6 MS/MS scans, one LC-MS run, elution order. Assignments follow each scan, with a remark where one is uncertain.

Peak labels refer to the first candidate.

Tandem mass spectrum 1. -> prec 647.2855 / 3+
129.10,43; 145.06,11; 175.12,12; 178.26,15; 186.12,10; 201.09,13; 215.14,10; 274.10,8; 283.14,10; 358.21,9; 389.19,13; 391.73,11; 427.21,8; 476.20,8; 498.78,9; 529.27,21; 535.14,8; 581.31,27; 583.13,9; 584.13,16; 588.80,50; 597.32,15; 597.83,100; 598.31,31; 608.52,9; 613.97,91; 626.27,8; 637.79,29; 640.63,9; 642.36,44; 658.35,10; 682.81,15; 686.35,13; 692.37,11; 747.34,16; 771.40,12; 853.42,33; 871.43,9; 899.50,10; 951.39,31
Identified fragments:
  175.12 y1
  529.27 y4
  951.39 y8
  476.20 y8++
  626.27 y11++
  682.81 y12++
  747.34 y13++
  145.06 b2
  853.42 y8-H3PO4
  427.21 y8-H3PO4++
Ranked matches:
  SGSSQELDGKPSAS[Phospho]PQER	moderate
  SGSSQELDGKPS[Phospho]ASPQER	very weak
Too few site-determining ions to place the modification firmly.
Protein: Serine/arginine repetitive matrix protein 2 (Srrm2, Q8BTI8)
Location: 1495-1512
Precursor neutral mass: 1938.835 Da

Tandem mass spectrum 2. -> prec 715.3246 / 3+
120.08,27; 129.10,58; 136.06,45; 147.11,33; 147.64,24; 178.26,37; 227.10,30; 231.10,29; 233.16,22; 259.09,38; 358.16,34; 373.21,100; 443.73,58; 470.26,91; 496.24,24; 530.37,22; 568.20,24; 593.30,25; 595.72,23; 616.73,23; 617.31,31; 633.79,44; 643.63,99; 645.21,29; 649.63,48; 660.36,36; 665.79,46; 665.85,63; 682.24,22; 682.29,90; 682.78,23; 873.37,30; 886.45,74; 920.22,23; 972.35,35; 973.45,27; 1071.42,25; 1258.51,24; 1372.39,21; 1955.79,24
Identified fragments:
  147.11 y1
  373.21 y3
  660.36 y6
  886.45 y8
  443.73 y8++
  1258.51 b12
  129.10 y1-H2O
  617.31 int(PPHLDG)
Ranked matches:
  ATS[Phospho]PPHLDGTSNPESTVPEK	weak
  AT[Phospho]SPPHLDGTSNPESTVPEK	very weak
Too few site-determining ions to place the modification firmly.
Precursor neutral mass: 2142.952 Da

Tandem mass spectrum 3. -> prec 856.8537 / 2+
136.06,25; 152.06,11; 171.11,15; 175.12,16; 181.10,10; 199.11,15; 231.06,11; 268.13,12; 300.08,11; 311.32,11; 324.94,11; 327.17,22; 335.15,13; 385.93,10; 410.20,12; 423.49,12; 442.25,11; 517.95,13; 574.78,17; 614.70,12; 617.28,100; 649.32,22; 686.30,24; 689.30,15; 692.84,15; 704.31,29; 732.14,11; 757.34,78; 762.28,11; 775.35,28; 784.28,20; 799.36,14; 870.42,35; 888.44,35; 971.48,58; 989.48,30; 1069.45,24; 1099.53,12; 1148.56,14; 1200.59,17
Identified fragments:
  175.12 y1
  335.15 y2
  617.28 y5
  784.28 y6
  1069.45 y9
  231.06 b2
  686.30 y6-H3PO4
  757.34 y7-H3PO4
  870.42 y8-H3PO4
  971.48 y9-H3PO4
  1099.53 y10-H3PO4
  1200.59 y11-H3PO4
  649.32 y12-H3PO4++
  689.30 y12-H2O++
  692.84 y13-H3PO4++
  300.08 b3-H2O
  171.11 int(PT-CO)
  181.10 int(PT-H2O)
  199.11 int(PT)
  327.17 int(PTQ)
Ranked matches:
  DDSPTQTLAS[Phospho]PNAC[Carbamidomethyl]R	strong
Modified residues: phosphorylation on S10 and carbamidomethylation on C14
Intensity explained: 62%
Protein: TBC1 domain family member 15 (Tbc1d15, Q9CXF4)
Location: 653-667
Precursor neutral mass: 1711.693 Da
Order not shown by the fragments: S3-Q6, T7-A9, P11-A13

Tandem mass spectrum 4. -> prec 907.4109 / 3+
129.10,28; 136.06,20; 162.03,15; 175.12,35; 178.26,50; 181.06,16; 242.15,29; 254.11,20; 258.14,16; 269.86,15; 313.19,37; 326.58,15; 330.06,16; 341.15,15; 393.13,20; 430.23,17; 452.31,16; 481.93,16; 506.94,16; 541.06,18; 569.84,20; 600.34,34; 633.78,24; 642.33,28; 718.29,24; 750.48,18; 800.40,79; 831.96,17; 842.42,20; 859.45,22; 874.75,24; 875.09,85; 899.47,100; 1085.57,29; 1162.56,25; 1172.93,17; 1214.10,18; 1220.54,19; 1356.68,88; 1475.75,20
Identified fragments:
  175.12 y1
  642.33 y6
  800.40 y8
  899.47 y9
  1085.57 y11
  1356.68 y14
  393.13 b3-H3PO4
  718.29 b6-H3PO4
  633.78 b11-H3PO4++
  874.75 precursor-H3PO4+++
  258.14 int(VGT)
Ranked matches:
  S[Phospho]RS[Phospho]PLDKDAYAPSSSVVGTSVGSHR	strong
Modified residues: phosphorylation on S1 and phosphorylation on S3
Intensity explained: 41%
Protein: RNA-binding protein 15 (Rbm15, Q0VBL3)
Location: 256-280
Precursor neutral mass: 2719.211 Da
Order not shown by the fragments: S1-A11, P12-S14, S15-V16, G18-T19, S20-H24

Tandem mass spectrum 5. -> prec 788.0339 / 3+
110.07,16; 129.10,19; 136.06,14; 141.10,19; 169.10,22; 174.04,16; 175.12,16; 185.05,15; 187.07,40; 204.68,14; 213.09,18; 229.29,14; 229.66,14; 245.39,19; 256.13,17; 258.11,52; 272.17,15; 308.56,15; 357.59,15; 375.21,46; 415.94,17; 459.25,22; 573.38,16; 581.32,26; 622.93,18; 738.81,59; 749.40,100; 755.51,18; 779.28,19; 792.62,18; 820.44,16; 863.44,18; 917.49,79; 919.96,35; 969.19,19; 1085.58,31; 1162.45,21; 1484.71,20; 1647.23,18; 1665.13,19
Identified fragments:
  175.12 y1
  581.32 y5
  749.40 y7
  375.21 y7++
  820.44 y8
  917.49 y9
  459.25 y9++
  1085.58 y11
  919.96 y20++
  187.07 b2
  258.11 b3
  141.10 int(AP-CO)
  169.10 int(AP)
  213.09 int(PD)
  110.07 imm H
Ranked matches:
  DAAVS[Phospho]PDLGAGGDAPAPAPAPAHTR	strong
Modified residues: phosphorylation on S5
Intensity explained: 53%
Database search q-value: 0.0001
Protein: Diacylglycerol O-acyltransferase 1 (Dgat1, Q9Z2A7)
Location: 36-60
Precursor neutral mass: 2361.080 Da
Order not shown by the fragments: D1-A2, V4-S5, P6-A14, P15-A16, P19-A20, P21-T24

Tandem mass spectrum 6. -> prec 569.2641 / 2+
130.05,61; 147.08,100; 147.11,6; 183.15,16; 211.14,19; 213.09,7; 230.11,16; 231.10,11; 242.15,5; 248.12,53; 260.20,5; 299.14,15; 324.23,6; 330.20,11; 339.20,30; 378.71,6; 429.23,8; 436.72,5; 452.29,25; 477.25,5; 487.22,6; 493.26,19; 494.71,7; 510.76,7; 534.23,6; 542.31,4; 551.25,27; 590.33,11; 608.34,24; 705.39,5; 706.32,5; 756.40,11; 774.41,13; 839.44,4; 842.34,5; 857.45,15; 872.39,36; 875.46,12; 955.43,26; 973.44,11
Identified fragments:
  147.08 y1
  248.12 y2
  211.14 b2
  324.23 b3
  452.29 b4
  706.32 b6
  130.05 y1-NH3
  230.11 y2-H2O
  231.10 y2-NH3
  608.34 b6-H3PO4
  705.39 b7-H3PO4
  872.39 b8-H2O
  973.44 b9-H2O
  183.15 a2
  242.15 int(LQ)
  339.20 int(PLQ)
Ranked matches:
  LPLQSS[Phospho]PSTQ	moderate
  LPLQS[Phospho]SPSTQ	very weak
Too few site-determining ions to place the modification firmly.
Protein: Kinetochore-associated protein DSN1 homolog (Dsn1, Q9CYC5)
Location: 339-348
Precursor neutral mass: 1136.514 Da

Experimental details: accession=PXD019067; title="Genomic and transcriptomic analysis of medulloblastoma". The sample analysed here came from Mus musculus. Primary cerebellar neural progenitor cells, trypsin digestion, phosphopeptide analysis; nano-LC (EASY-nLC 1200, PepMap C18, 260 min gradient) on Orbitrap Fusion Lumos, data-dependent HCD MS/MS, label-free; PEAKS Studio 8.5. Protein digestion was performed with trypsin.